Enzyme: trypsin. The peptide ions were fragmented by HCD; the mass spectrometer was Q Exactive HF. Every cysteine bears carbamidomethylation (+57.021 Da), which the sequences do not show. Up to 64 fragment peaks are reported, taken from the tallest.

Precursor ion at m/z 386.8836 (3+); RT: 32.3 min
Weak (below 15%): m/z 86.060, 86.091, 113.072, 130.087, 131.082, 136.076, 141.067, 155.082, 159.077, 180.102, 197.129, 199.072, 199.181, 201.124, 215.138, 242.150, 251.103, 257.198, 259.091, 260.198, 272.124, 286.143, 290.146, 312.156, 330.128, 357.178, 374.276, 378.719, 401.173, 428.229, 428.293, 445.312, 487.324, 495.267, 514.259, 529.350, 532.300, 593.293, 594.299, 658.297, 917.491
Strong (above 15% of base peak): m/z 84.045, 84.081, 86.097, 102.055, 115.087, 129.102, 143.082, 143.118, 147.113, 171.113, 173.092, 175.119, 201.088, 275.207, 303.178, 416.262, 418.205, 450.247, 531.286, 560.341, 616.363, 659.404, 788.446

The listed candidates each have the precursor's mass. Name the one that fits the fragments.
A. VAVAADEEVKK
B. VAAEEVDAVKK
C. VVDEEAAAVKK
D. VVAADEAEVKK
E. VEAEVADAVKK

(B)

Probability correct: 99%
Assigned peaks: y1-H2O at 129.102, a2 at 143.118, y1 at 147.113, Imm-K-NH3 at 84.081, y7 at 788.446, y5 at 560.341, Imm-E at 102.055, y8-H2O 2+ at 450.247, b2 at 171.113, y2 at 275.207, Imm-E-H2O at 84.045, y6 at 659.404, y1-NH3 at 130.087, y4 at 445.312, y8 at 917.491, int. AEE at 330.128, int. AAE at 272.124, b3 at 242.150, y3 at 374.276, y2-H2O at 257.198